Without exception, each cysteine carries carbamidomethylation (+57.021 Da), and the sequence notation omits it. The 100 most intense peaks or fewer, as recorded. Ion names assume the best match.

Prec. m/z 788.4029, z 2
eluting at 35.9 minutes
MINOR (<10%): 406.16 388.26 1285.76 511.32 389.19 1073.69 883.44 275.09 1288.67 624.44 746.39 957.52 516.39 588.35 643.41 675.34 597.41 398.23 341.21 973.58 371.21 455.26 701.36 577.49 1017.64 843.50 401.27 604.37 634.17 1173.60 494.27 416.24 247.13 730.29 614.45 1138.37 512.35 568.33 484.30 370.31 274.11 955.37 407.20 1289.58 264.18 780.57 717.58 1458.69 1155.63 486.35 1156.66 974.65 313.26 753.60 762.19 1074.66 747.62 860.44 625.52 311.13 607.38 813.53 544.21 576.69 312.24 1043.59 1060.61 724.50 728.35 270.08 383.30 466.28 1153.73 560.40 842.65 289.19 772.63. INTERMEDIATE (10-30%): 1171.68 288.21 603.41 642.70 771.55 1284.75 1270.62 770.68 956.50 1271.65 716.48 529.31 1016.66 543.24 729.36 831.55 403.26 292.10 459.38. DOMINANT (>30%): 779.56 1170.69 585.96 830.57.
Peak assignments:
m/z 288.21: y2
m/z 403.26: y3
m/z 516.39: y4
m/z 603.41: y5
m/z 716.48: y6
m/z 830.57: y7
m/z 1016.66: y8
m/z 1073.69: y9
m/z 1170.69: y10
m/z 585.96: y10^2
m/z 1284.75: y11
m/z 292.10: b2
m/z 406.16: b3
m/z 746.39: b6
m/z 860.44: b7
m/z 973.58: b8
m/z 1060.61: b9
m/z 1173.60: b10
m/z 1288.67: b11
m/z 274.11: b2-H2O
m/z 275.09: b2-NH3
m/z 388.26: b3-H2O
m/z 486.35: b4-NH3
m/z 543.24: b5-NH3
m/z 728.35: b6-H2O
m/z 729.36: b6-NH3
m/z 956.50: b8-NH3
m/z 1155.63: b10-H2O
m/z 1270.62: b11-H2O
m/z 264.18: a2
m/z 779.56: prec-H2O^2
m/z 407.20: b3 13C
m/z 544.21: b5-NH3 13C
m/z 604.37: y5 13C
m/z 717.58: y6 13C
m/z 730.29: b6-NH3 13C
m/z 831.55: y7 13C
m/z 957.52: b8-NH3 13C
m/z 974.65: b8 13C
m/z 1017.64: y8 13C
m/z 1074.66: y9 13C
m/z 1171.68: y10 13C
m/z 1285.76: y11 13C
m/z 1289.58: b11 13C
Top candidate: QYNPGWNLSIDLR (0.99)
PTMs: none
Elemental formula: C71H106N20O21
Share of listed intensity explained: 70%
Observed mass: 1574.791 Da

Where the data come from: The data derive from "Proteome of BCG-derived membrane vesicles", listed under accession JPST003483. The sample is from Mycobacterium tuberculosis variant bovis BCG. Sample details: strain: BCG; material: membrane vesicles; extract: SDS-PAGE in-gel tryptic digest. The peptides result from digestion with trypsin. Acquisition was done on LTQ Orbitrap Velos Pro. MS2 resolution: low (0.5 m/z tolerance).